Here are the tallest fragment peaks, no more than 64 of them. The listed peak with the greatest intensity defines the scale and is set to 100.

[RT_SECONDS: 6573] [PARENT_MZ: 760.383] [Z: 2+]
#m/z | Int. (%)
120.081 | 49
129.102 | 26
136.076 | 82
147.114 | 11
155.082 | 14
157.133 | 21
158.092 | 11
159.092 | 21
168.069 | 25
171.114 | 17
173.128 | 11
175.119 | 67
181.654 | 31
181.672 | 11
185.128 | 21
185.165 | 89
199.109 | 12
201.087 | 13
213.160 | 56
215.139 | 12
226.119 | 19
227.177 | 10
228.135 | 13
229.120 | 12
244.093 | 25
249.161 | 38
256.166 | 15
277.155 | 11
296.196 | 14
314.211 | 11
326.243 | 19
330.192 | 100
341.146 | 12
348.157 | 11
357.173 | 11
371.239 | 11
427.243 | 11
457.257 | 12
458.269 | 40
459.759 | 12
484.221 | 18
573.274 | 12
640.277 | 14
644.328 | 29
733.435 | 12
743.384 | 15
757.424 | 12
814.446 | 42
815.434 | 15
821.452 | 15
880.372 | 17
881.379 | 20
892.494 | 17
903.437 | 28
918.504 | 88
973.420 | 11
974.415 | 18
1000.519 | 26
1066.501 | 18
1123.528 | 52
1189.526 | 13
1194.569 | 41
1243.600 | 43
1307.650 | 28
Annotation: 175.119 y1, 371.239 y3, 458.269 y4, 644.328 y6, 757.424 y7, 814.446 y8, 1000.519 y9, 1243.600 y12, 277.155 b2, 158.092 y1-NH3, 249.161 a2, 228.135 int(LGG), 244.093 int(GGE), 357.173 int(LGGE), 136.076 imm. Y, 159.092 imm. W
Best hit: YLGGEWGLADSPVR
Est. probability: 99%
Elemental formula: C69H102N18O21; Calculated monoisotopic mass: 1518.7467 Da; Taxon: Mycobacterium tuberculosis; Residues the ladder does not order: Y1-L2, G3-E5, A9-D10, P12-V13
Further peaks fit a co-eluting peptide: IVLAGYDEELLER, charge 2, m/z 760.40; its peaks: 213.160 b2, 326.243 b3, 903.437 y7, 1066.501 y8, 1123.528 y9, 1194.569 y10, 1307.650 y11

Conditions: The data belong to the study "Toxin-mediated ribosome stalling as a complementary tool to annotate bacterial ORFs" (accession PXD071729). The sample was obtained from Mycobacterium tuberculosis H37Rv. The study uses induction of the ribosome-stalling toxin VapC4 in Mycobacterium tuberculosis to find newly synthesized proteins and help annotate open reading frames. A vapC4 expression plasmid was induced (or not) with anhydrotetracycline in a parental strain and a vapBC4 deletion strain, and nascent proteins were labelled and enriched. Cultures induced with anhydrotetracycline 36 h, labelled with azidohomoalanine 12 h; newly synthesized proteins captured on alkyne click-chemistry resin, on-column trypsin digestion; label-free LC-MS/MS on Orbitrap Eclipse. The proteins were cleaved with trypsin. Mass spectrometer: Orbitrap Eclipse.